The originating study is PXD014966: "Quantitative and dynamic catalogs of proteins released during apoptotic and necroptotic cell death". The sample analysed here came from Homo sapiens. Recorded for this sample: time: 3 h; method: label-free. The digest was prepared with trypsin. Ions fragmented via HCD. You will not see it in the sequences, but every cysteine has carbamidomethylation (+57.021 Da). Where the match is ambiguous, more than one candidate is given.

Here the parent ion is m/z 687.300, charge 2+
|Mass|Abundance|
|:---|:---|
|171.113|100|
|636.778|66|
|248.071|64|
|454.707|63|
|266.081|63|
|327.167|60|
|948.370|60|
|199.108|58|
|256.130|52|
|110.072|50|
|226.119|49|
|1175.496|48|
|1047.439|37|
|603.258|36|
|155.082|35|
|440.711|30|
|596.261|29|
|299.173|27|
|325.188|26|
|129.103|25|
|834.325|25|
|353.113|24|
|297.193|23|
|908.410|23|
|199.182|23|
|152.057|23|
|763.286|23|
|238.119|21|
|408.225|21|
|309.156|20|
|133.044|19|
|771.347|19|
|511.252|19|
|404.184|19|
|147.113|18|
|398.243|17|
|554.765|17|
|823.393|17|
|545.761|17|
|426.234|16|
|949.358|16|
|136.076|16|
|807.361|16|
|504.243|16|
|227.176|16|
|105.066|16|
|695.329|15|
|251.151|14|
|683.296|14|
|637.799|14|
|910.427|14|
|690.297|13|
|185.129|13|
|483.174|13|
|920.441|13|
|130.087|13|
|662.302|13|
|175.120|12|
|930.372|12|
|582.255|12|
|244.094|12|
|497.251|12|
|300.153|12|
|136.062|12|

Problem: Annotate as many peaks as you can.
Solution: 266.08 = y2; 353.11 = y3; 603.26 = y5; 763.29 = y6; 834.33 = y7; 948.37 = y8; 1047.44 = y9; 1175.50 = y11; 636.78 = y12++; 199.11 = b2; 256.13 = b3; 327.17 = b4; 426.23 = b5; 771.35 = b8; 908.41 = b9; 454.71 = b9++; 511.25 = b10++; 554.77 = b11++; 248.07 = y2-H2O; 238.12 = b3-H2O; 309.16 = b4-H2O; 408.23 = b5-H2O; 545.76 = b11-H2O++; 171.11 = a2; 299.17 = a4; 398.24 = a5; 155.08 = int. PG; 226.12 = int. PGA; 251.15 = int. HL; 325.19 = int. PGAV; 483.17 = int. NACH; 110.07 = imm H; 133.04 = imm C(cam)

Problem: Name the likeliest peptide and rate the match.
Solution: TPGAVNACHLSCS (0.99)

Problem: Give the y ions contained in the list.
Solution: y2, y3, y5, y6, y7, y8, y9, y11 and y12.

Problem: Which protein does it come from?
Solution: Lysozyme C (LYZ, P61626), residues 88 to 100.

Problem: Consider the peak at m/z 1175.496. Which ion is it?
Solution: m/z 1175.496, ion y11, the last 11 residues (GAVNACHLSCS), charge 1+.

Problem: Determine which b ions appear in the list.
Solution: b2, b3, b4, b5, b8, b9, b10 and b11.